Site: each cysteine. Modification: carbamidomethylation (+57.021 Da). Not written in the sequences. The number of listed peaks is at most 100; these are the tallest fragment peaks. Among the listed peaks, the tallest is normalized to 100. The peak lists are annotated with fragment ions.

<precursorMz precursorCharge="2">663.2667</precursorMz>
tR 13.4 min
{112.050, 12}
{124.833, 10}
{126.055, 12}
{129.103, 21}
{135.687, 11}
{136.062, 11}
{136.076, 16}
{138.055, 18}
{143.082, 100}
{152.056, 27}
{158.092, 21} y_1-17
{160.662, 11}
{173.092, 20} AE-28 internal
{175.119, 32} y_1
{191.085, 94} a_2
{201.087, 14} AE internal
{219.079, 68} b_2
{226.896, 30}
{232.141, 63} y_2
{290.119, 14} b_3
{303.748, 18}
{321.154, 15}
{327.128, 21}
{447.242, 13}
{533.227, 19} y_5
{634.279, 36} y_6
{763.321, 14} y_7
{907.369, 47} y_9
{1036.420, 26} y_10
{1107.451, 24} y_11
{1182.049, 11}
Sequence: SMAEGSETGEDGR (confidence 99%)
Modifications: none
Molecular formula: C49H80N16O25S
Calculated mass: 1324.5201 Da
Mass error: -1.0 ppm
Share of listed intensity explained: 58%
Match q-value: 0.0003
Protein's organism: Drosophila melanogaster

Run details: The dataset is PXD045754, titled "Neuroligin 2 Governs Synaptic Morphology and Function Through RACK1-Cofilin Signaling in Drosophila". The specimen is from Drosophila melanogaster. The sample: extract: affinity pull-down. Proteins were digested with trypsin. How were the spectra acquired? On Q Exactive, using HCD.